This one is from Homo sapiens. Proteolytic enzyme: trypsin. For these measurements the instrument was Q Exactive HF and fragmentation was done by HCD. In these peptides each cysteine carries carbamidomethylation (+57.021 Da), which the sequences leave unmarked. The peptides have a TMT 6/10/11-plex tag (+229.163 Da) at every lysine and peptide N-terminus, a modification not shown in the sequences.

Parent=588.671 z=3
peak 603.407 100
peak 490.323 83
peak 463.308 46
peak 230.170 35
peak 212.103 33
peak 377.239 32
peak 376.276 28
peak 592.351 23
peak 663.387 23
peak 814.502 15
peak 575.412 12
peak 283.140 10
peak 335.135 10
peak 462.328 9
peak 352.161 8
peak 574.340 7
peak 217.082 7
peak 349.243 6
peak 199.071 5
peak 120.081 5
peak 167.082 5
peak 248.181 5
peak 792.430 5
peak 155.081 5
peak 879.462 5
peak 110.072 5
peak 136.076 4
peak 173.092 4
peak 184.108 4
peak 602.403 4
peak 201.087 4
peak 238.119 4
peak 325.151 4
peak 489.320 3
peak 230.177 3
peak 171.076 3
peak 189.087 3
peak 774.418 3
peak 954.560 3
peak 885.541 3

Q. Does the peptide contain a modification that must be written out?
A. Yes. Modification(s): deamidation on Q8.

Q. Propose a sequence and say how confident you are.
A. FLIPNASQ(+0.98)AESK
Confidence in the match: secure, 99%

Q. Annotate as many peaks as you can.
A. 120.08 = immonium F; 173.09 = int. Q(+0.98)A-CO; 184.11 = int. PN-CO; 189.09 = int. SQ(+0.98)-CO; 199.07 = int. SQ(+0.98)-H2O; 201.09 = int. Q(+0.98)A; 212.10 = int. PN; 217.08 = int. SQ(+0.98); 230.17 = whole tag; 283.14 = int. PNA; 349.24 = a1; 376.28 = y1; 377.24 = b1; 462.33 = a2; 463.31 = y2; 490.32 = b2; 574.34 = y3-H2O; 575.41 = a3; 592.35 = y3; 603.41 = b3; 663.39 = y4; 774.42 = y5-H2O; 792.43 = y5; 814.50 = b5; 879.46 = y6; 885.54 = b6; 954.56 = b7-H2O

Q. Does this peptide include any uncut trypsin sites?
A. Count: 0.